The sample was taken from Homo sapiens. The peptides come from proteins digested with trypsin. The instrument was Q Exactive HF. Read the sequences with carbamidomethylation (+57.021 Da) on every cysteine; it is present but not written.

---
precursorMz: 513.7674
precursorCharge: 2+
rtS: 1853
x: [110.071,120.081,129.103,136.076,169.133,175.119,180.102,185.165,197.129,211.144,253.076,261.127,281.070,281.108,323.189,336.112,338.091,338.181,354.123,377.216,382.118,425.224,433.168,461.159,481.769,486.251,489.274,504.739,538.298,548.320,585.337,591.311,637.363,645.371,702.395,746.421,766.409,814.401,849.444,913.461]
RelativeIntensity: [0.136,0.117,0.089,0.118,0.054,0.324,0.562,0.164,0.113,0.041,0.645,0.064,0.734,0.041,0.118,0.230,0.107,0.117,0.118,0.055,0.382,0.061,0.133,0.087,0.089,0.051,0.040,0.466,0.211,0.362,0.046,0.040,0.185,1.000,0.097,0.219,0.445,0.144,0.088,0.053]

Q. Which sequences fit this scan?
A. LM(+15.99)EVTVYR
Probability correct: 0.99

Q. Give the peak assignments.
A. {"y6": 766.409, "y1": 175.119, "y4": 538.298, "y5": 637.363, "imm. Y": 136.076, "y2": 338.181, "b2-64": 197.129, "precursor-64(2+)": 481.769, "y7-64": 849.444, "b2": 261.127}

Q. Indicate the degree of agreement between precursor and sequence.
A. Error in ppm: -1.3 (calculated m/z 513.7681).

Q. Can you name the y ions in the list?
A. y1, y2, y4, y5 and y6.

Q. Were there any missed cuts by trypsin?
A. Count: 0.